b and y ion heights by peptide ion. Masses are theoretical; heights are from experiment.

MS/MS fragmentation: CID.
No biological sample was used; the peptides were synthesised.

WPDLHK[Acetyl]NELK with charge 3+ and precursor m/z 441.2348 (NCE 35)
• 147.113	1 "y1"
• 260.197	16 "y2"
• 337.198	1 "y5++"
• 399.166	3 "b3"
• 405.727	2 "y6++"
• 462.269	45 "y7++"
• 503.282	2 "y4"
• 519.783	6 "y8++"
• 531.754	7 "b8++"
• 568.309	100 "y9++"
• 588.296	5 "b9++"
• 673.388	4 "y5"

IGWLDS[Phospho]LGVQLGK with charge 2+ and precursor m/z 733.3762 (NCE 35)
• 301.187	1 "y6++"
• 317.218	21 "y3"
• 357.192	24 "b3"
• 357.729	8 "y7++"
• 441.228	5 "y8++"
• 445.277	26 "y4"
• 470.276	18 "b4"
• 498.742	4 "y9++"
• 544.345	15 "y5"
• 555.284	11 "y10++"
• 585.303	27 "b5"
• 601.367	61 "y6"
• 648.323	51 "y11++"
• 676.834	36 "y12++"
• 714.451	100 "y7"
• 752.302	5 "b6"
• 865.386	6 "b7"
• 881.449	39 "y8"
• 922.407	1 "b8"
• 996.476	37 "y9"
• 1021.475	4 "b9"
• 1109.560	22 "y10"
• 1149.534	10 "b10"
• 1262.618	11 "b11"
• 1295.640	2 "y11"
• 1319.640	6 "b12"
• 1352.661	2 "y12"

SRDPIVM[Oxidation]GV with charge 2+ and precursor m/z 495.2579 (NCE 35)
• 175.108	16 "y2"
• 244.140	3 "b2"
• 322.143	77 "y3"
• 359.167	12 "b3"
• 408.208	34 "b7++"
• 421.212	47 "y4"
• 436.718	91 "b8++"
• 451.742	3 "y8++"
• 456.220	5 "b4"
• 569.304	55 "b5"
• 631.348	6 "y6"
• 668.373	100 "b6"
• 746.375	8 "y7"
• 815.408	56 "b7"
• 872.429	17 "b8"

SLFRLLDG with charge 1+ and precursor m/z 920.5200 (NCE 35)
• 504.293	3 "b4"
• 617.377	2 "b5"
• 720.404	1 "y6"
• 730.461	4 "b6"
• 845.488	100 "b7"

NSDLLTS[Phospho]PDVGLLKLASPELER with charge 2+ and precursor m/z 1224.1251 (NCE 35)
• 417.246	12 "y3"
• 430.193	3 "b4"
• 543.277	11 "b5"
• 546.288	4 "y4"
• 634.882	7 "y11++"
• 643.341	47 "y5"
• 644.325	18 "b6"
• 663.393	3 "y12++"
• 712.927	5 "y13++"
• 730.373	56 "y6"
• 767.382	7 "b14++"
• 770.441	4 "y14++"
• 801.410	39 "y7"
• 811.323	13 "b7"
• 818.967	16 "y15++"
• 859.442	1 "b16++"
• 902.466	16 "y16++"
• 902.958	4 "b17++"
• 908.376	6 "b8"
• 914.494	46 "y8"
• 951.485	21 "b18++"
• 952.990	19 "y17++"
• 1009.532	16 "y18++"
• 1016.006	1 "b19++"
• 1023.403	18 "b9"
• 1042.589	30 "y9"
• 1066.074	27 "y19++"
• 1072.548	3 "b20++"
• 1122.471	15 "b10"
• 1123.588	18 "y20++"
• 1137.069	6 "b21++"
• 1155.673	30 "y10"
• 1167.104	35 "y21++"
• 1179.493	46 "b11"
• 1268.757	6 "y11"
• 1292.577	19 "b12"
• 1325.779	100 "y12"
• 1405.661	1 "b13"
• 1424.847	92 "y13"
• 1539.874	5 "y14"
• 1636.927	96 "y15"
• 1646.840	8 "b15"
• 1717.877	18 "b16"
• 1803.925	8 "y16"
• 1804.909	4 "b17"
• 1904.973	1 "y17"

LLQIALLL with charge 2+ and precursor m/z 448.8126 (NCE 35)
• 132.102	7 "y1"
• 227.175	37 "b2"
• 355.234	11 "b3"
• 539.355	7 "b5"
• 542.391	11 "y5"
• 652.439	11 "b6"
• 670.450	100 "y6"
• 765.523	59 "b7"
• 783.534	7 "y7"

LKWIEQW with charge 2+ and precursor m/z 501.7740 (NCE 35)
• 205.097	39 "y1"
• 242.186	44 "b2"
• 333.156	21 "y2"
• 399.729	11 "b6++"
• 428.266	10 "b3"
• 445.232	10 "y6++"
• 462.198	39 "y3"
• 541.350	59 "b4"
• 575.282	5 "y4"
• 670.392	30 "b5"
• 761.362	100 "y5"
• 798.451	57 "b6"
• 889.457	4 "y6"

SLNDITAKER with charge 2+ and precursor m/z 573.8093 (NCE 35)
• 175.119	5 "y1"
• 201.123	11 "b2"
• 304.162	9 "y2"
• 315.166	5 "b3"
• 359.216	9 "y6++"
• 416.730	4 "y7++"
• 430.193	22 "b4"
• 432.257	12 "y3"
• 473.751	100 "y8++"
• 486.753	4 "b9++"
• 503.294	25 "y4"
• 530.293	16 "y9++"
• 543.277	10 "b5"
• 604.341	77 "y5"
• 644.325	3 "b6"
• 715.362	4 "b7"
• 717.425	35 "y6"
• 832.452	30 "y7"
• 843.457	2 "b8"
• 946.495	40 "y8"
• 972.500	7 "b9"

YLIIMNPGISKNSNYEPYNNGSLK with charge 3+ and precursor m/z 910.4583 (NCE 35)
• 277.155	3 "b2"
• 316.672	1 "y6++"
• 390.239	8 "b3"
• 398.203	2 "y7++"
• 404.250	1 "y4"
• 446.730	3 "y8++"
• 503.323	4 "b4"
• 511.251	2 "y9++"
• 518.293	2 "y5"
• 592.783	3 "y10++"
• 615.849	2 "b11++"
• 632.336	5 "y6"
• 634.363	4 "b5"
• 649.804	4 "y11++"
• 672.871	2 "b12++"
• 693.320	3 "y12++"
• 716.387	4 "b13++"
• 748.406	9 "b6"
• 750.342	5 "y13++"
• 773.408	4 "b14++"
• 795.400	5 "y7"
• 814.389	6 "y14++"
• 845.459	6 "b7"
• 854.940	15 "b15++"
• 857.905	12 "y15++"
• 892.452	100 "y8"
• 902.480	5 "b8"
• 919.461	2 "b16++"
• 942.958	5 "y17++"
• 991.484	46 "y18++"
• 1015.565	7 "b9"
• 1021.495	16 "y9"
• 1048.506	19 "y19++"
• 1049.519	23 "b18++"
• 1102.597	5 "b10"
• 1106.541	4 "b19++"
• 1114.026	46 "y20++"
• 1163.562	3 "b20++"
• 1170.568	62 "y21++"
• 1184.558	9 "y10"
• 1227.110	55 "y22++"
• 1230.692	3 "b11"
• 1235.589	2 "b22++"
• 1283.652	6 "y23++"
• 1292.131	3 "b23++"
• 1298.601	3 "y11"
• 1431.766	2 "b13"
• 1545.809	2 "b14"
• 1837.915	1 "b16"

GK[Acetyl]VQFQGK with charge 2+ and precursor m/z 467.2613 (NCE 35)
• 147.113	1 "y1"
• 204.134	15 "y2"
• 228.134	62 "b2"
• 327.203	44 "b3"
• 332.193	12 "y3"
• 394.208	1 "b7++"
• 438.751	6 "y7++"
• 455.261	9 "b4"
• 479.261	28 "y4"
• 602.330	9 "b5"
• 607.320	72 "y5"
• 706.388	100 "y6"
• 730.388	17 "b6"
• 787.410	4 "b7"

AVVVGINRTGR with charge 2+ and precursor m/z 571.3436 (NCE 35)
• 171.113	25 "b2"
• 175.119	17 "y1"
• 232.140	10 "y2"
• 270.181	58 "b3"
• 302.170	4 "y5++"
• 333.188	27 "y3"
• 358.712	10 "y6++"
• 369.250	13 "b4"
• 387.222	29 "y7++"
• 426.271	13 "b5"
• 436.757	58 "y8++"
• 455.777	8 "b9++"
• 484.288	6 "b10++"
• 486.291	100 "y9++"
• 489.289	12 "y4"
• 535.825	29 "y10++"
• 539.355	21 "b6"
• 603.332	17 "y5"
• 716.416	19 "y6"
• 773.438	44 "y7"
• 809.499	23 "b8"
• 872.506	25 "y8"
• 910.547	8 "b9"
• 967.568	44 "b10"
• 971.574	8 "y9"

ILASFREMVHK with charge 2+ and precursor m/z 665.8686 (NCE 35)
• 227.175	5 "b2"
• 284.172	8 "y2"
• 298.213	2 "b3"
• 383.240	4 "y3"
• 400.216	1 "y6++"
• 514.281	6 "y4"
• 517.266	6 "y8++"
• 552.785	16 "y9++"
• 592.816	44 "b10++"
• 609.327	14 "y10++"
• 643.323	12 "y5"
• 688.414	4 "b6"
• 799.424	4 "y6"
• 817.457	9 "b7"
• 946.493	4 "y7"
• 948.497	15 "b8"
• 1033.525	6 "y8"
• 1047.566	100 "b9"
• 1104.562	14 "y9"
• 1184.625	26 "b10"

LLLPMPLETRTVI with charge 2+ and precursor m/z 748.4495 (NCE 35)
• 227.175	5 "b2"
• 332.218	2 "y3"
• 340.259	8 "b3"
• 464.777	8 "y8++"
• 488.319	2 "y4"
• 530.297	4 "y9++"
• 568.353	9 "b5"
• 578.823	100 "y10++"
• 582.844	2 "b10++"
• 589.367	6 "y5"
• 633.368	5 "b11++"
• 635.365	73 "y11++"
• 665.405	2 "b6"
• 682.902	67 "b12++"
• 691.907	5 "y12++"
• 718.409	4 "y6"
• 778.490	2 "b7"
• 831.493	1 "y7"
• 907.532	2 "b8"
• 928.546	31 "y8"
• 1059.587	2 "y9"
• 1156.639	57 "y10"
• 1265.729	1 "b11"
• 1269.724	5 "y11"